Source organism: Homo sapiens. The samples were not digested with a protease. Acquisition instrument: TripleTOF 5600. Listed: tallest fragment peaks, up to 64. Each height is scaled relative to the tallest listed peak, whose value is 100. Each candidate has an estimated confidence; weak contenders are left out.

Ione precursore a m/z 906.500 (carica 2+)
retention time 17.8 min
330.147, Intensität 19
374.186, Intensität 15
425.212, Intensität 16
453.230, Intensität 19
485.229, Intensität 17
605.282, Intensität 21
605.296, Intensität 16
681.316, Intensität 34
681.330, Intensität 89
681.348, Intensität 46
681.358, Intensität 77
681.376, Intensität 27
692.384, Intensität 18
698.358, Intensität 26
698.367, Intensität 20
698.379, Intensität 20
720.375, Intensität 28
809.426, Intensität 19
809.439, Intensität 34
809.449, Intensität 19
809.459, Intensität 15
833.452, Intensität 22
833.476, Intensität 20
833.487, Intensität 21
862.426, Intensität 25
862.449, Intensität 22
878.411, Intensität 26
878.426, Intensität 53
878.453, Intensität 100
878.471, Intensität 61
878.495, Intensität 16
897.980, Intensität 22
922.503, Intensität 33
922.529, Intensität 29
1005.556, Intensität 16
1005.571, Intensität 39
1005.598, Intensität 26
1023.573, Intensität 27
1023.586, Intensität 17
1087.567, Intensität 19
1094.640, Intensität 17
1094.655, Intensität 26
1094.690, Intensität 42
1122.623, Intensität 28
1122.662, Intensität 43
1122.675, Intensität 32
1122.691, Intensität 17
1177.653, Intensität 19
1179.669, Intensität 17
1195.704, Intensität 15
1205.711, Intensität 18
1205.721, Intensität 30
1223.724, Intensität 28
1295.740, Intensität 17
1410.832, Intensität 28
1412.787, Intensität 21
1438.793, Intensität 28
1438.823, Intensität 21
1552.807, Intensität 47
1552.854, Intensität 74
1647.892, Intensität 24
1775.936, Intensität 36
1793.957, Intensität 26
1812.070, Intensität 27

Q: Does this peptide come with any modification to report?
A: Yes, cyclisation to pyroglutamate on the N-terminus.

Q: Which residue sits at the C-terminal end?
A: Q, that is, glutamine.

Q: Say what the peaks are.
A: 453.230 b4+, 485.229 y4-NH3+, 681.330 b6+, 809.426 b7+, 833.452 b15++, 897.980 parent-NH3++, 922.503 b8+, 1005.556 b9-H2O+, 1023.573 b9+, 1094.640 a10+, 1122.623 b10+, 1438.793 b13+, 1552.807 b14+, 1647.892 b15-H2O+

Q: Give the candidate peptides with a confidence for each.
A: [Gln->pyro-Glu]-QQGRLDKLTVTSQNLQ
Posterior probability: 99%

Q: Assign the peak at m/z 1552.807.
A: The peak at m/z 1552.807 is assigned to b14+, which represents the first 14 residues (QQGRLDKLTVTSQN), charge 1+.

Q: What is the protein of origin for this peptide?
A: HLA class II histocompatibility antigen gamma chain (CD74, P04233), residues 74 to 89.

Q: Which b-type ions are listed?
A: b4, b6, b7, b8, b9, b10, b13, b14 and b15.